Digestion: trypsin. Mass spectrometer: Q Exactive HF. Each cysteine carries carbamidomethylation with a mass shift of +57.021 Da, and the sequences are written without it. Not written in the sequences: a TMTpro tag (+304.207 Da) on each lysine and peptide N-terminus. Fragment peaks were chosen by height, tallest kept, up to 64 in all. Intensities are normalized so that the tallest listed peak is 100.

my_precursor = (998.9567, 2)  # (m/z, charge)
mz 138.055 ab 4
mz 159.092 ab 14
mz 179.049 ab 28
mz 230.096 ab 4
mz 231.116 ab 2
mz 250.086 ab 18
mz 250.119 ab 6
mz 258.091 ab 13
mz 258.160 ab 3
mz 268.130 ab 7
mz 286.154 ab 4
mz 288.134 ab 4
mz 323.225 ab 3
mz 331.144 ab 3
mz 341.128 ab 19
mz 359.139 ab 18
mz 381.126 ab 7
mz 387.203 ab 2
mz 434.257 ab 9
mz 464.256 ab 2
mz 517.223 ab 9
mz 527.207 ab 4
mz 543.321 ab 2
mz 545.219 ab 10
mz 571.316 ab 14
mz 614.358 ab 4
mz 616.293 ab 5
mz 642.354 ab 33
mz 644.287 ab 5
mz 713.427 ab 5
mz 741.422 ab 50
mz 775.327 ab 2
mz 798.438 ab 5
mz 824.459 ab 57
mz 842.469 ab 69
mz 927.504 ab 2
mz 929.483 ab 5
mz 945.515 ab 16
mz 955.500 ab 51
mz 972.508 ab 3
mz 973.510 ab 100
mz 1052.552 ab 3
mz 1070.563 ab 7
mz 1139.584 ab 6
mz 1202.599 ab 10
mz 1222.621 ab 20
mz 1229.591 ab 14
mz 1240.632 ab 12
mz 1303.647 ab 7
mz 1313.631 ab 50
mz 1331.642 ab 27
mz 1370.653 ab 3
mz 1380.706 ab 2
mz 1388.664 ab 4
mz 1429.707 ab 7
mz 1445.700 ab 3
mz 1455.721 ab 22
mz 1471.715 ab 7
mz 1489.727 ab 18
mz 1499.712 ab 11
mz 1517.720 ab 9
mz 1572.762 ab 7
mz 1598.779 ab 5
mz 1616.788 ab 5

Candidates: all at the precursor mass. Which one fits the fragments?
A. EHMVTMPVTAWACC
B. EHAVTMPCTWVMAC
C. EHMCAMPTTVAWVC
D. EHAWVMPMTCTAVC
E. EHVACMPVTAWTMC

Candidate B. Counting the matched b and y ions gives 3 for A, 13 for B, 3 for C, 5 for D and 4 for E.

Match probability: 99%
Ion assignments: y(1) 179.05, y(2) 250.09, y(3) 381.13, b(1) 434.26, b(2) 571.32, b(3) 642.35, b(4) 741.42, b(5) 842.47, b(6) 973.51, b(7) 1070.56, b(9) 1331.64, b(10) 1517.72, b(11) 1616.79, b(5)-H2O 824.46, b(6)-H2O 955.50, b(7)-H2O 1052.55, b(9)-H2O 1313.63, b(10)-H2O 1499.71, b(11)-H2O 1598.78, a(2) 543.32, a(3) 614.36, a(4) 713.43, a(6) 945.52, a(9) 1303.65, a(10) 1489.73, int. PC-CO 230.10, int. VM 231.12, int. PC 258.09, int. WV-CO 258.16, int. WV 286.15, int. TW 288.13, int. PCT-H2O 341.13, int. PCT 359.14, int. TWV 387.20, int. PCTW 545.22, int. PCTWV 644.29, int. PCTWVM 775.33, imm W 159.09